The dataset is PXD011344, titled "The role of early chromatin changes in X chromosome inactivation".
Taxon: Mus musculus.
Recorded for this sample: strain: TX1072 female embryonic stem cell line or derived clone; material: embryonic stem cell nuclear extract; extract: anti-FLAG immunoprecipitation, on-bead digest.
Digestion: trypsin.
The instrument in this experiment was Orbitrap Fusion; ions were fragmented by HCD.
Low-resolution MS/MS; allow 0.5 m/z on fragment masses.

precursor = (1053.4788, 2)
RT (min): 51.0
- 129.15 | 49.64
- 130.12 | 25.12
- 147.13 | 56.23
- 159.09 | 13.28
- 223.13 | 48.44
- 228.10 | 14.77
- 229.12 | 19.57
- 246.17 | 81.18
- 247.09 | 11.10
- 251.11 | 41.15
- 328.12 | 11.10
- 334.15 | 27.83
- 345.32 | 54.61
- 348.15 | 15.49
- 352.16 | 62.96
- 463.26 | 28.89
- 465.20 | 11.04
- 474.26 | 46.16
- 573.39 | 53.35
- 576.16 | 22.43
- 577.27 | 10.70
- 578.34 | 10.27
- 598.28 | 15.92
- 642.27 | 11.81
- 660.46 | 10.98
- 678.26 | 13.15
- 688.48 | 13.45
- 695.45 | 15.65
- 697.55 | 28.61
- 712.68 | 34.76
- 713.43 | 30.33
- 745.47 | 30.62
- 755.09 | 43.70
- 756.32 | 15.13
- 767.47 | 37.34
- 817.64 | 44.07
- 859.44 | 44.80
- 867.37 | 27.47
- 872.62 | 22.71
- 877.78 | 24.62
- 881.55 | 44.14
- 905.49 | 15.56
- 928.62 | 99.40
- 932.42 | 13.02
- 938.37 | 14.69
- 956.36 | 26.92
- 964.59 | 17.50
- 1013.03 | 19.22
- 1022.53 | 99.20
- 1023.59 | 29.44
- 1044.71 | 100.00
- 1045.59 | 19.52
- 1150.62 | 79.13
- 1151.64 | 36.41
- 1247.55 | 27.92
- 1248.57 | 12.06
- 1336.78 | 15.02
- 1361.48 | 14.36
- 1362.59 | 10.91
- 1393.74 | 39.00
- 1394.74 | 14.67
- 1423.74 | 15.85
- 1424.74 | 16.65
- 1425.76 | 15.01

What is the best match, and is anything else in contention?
{"SYTMDDGWKYNGDVEVVK": "near certain"}

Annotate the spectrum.
129.15: y1-H2O
147.13: y1
159.09: immonium W
223.13: a2
228.10: y2-H2O
229.12: y2-NH3
246.17: y2
251.11: b2
334.15: b3-H2O
345.32: y3
352.16: b3
465.20: b4-H2O
474.26: y4
573.39: y5
598.28: b5
688.48: y6
697.55: y12²⁺
745.47: y7
755.09: y13²⁺
767.47: b13²⁺
859.44: y8
881.55: b15²⁺
928.62: y16²⁺
938.37: b8-H2O
956.36: b8
1022.53: y9
1023.59: y9 M+1
1044.71: p-H2O²⁺
1150.62: y10
1151.64: y10 M+1
1247.55: b10
1248.57: b10 M+1
1336.78: y11
1361.48: b11
1362.59: b11 M+1
1393.74: y12
1394.74: y12 M+1

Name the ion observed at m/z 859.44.
That's y8 at m/z 859.44, in other words the last 8 residues (NGDVEVVK), charge 1+.

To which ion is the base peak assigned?
The signal at m/z 1044.71 is annotated p-H2O²⁺: the whole peptide after loss of water.

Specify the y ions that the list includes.
y1, y2, y3, y4, y5, y6, y7, y8, y9, y10, y11, y12, y13 and y16.